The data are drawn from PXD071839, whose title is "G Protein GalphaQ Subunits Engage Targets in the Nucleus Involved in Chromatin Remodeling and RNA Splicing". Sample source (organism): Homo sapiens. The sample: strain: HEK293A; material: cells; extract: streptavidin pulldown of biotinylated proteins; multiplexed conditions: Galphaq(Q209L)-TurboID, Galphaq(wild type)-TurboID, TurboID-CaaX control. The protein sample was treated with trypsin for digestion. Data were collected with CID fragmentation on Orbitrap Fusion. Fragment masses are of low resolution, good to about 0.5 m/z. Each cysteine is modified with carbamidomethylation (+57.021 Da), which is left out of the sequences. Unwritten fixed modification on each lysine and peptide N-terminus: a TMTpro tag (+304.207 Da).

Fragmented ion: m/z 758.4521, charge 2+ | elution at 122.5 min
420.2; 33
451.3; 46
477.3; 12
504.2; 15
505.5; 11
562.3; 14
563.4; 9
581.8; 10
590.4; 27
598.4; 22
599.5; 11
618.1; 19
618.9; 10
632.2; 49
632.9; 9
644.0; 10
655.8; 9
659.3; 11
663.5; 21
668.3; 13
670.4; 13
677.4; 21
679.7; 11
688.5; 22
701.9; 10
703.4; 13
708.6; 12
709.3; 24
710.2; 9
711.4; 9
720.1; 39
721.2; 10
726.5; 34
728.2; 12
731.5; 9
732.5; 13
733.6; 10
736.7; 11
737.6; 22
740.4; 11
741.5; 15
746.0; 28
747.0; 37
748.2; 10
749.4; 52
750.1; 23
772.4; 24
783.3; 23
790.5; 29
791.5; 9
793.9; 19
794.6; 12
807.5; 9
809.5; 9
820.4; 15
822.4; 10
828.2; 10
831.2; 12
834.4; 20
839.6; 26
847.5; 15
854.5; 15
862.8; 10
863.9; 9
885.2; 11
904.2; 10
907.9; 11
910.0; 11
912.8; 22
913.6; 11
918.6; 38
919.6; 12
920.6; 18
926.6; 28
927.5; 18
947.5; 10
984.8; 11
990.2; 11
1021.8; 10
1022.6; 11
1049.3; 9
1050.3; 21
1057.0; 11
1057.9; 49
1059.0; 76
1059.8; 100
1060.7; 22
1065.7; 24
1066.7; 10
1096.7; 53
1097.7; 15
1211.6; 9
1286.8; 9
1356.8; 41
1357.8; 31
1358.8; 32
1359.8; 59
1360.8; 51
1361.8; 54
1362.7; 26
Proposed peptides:
  DGLSLQFK | almost certain, 99%
Formula: C57[13C]14H116N12[15N]4O19 | Mass error: -3.8 ppm | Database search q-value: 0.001 | Protein's organism: Homo sapiens | Precursor neutral mass: 1514.890 Da
Assigned peaks:
mz,ion
451.3,y1
598.4,y2
726.5,y3
839.6,y4
926.6,y5
1096.7,y7
420.2,b1
477.3,b2
590.4,b3
677.4,b4
790.5,b5
918.6,b6
1065.7,b7
562.3,a3
749.4,parent-H2O²⁺
599.5,y2 isotope
791.5,b5 isotope
919.6,b6 isotope
927.5,y5 isotope
1066.7,b7 isotope
1097.7,y7 isotope